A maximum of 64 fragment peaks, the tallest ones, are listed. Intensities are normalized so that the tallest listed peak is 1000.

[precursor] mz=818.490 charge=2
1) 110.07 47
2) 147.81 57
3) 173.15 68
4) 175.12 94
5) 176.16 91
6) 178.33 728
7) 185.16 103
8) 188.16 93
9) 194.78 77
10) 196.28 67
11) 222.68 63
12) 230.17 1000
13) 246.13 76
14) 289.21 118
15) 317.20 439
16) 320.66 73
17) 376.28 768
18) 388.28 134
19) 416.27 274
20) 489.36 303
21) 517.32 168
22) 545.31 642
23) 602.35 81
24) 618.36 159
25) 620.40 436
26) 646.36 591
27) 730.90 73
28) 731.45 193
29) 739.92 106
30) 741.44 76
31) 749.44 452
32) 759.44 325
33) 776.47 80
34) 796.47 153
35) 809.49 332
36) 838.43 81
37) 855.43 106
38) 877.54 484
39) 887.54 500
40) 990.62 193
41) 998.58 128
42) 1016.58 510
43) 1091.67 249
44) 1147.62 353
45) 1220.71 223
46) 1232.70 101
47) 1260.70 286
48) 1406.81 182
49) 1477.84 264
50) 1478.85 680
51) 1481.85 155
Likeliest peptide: SVETLK[+229.1629]EMIK[+229.1629]
Match confidence: about even
Alternative assignments: none found
Peak assignments:
- tag ion, 230.17
- y1, 376.28
- y2, 489.36
- y3, 620.40
- y4, 749.44
- precursor-H2O^2+, 809.49
- b6, 887.54
- b7, 1016.58
- b8, 1147.62
- b9, 1260.70

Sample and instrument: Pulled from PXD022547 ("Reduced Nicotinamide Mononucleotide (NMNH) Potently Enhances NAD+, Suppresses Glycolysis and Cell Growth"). Organism: Homo sapiens. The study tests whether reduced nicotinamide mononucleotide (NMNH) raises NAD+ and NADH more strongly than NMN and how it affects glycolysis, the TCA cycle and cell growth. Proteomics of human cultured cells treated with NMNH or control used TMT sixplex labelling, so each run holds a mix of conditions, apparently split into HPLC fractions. Conditions of this sample: material: cultured cells. The proteins were cleaved with trypsin. Instrument: Orbitrap Fusion Lumos; fragmentation: HCD.